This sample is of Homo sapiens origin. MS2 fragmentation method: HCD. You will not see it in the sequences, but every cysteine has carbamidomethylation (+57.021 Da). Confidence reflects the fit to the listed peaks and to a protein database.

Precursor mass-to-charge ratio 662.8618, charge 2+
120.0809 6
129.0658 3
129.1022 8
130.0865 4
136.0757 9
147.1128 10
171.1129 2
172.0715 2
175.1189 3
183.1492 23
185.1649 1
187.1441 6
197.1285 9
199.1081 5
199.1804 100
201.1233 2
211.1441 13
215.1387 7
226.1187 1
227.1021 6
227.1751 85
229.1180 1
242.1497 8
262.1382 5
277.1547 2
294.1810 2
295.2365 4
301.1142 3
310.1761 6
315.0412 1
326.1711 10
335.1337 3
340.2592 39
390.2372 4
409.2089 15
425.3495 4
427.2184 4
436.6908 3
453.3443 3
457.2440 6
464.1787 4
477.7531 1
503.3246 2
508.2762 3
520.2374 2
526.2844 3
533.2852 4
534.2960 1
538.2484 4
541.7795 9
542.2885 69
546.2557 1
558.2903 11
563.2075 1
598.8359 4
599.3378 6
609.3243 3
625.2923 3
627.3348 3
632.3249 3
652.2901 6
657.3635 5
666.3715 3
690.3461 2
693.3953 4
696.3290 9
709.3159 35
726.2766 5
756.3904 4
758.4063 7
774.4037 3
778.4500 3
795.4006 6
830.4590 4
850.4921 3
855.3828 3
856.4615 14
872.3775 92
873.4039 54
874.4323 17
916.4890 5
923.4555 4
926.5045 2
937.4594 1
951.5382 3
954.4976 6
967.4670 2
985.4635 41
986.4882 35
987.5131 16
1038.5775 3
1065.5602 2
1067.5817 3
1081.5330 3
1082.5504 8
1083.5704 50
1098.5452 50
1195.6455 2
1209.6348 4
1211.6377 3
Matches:
1. LILIYGNEFDK, secure
PTMs: none
Formula: C63H97N13O18
Calculated monoisotopic mass: 1323.7075 Da
Precursor error: +1.2 ppm
Matched intensity: 50%
Organism: Homo sapiens
Order not fixed by the main ion series: none
Peak labels: immonium F 120.0809; y1-H2O 129.1022; y1-NH3 130.0865; immonium Y 136.0757; y1 147.1128; int. GN 172.0715; a2 199.1804; b2 227.1751; y2 262.1382; int. IY 277.1547; int. GNE 301.1142; int. YGN 335.1337; b3 340.2592; int. LIY 390.2372; y3 409.2089; a4 425.3495; y7^2 436.6908; b4 453.3443; int. YGNE 464.1787; int. ILIY 503.3246; y4-H2O 520.2374; y4 538.2484; y5 652.2901; y6 709.3159; y7 872.3775; y8 985.4635; y9-NH3 1081.5330; y9 1098.5452; y10 1211.6377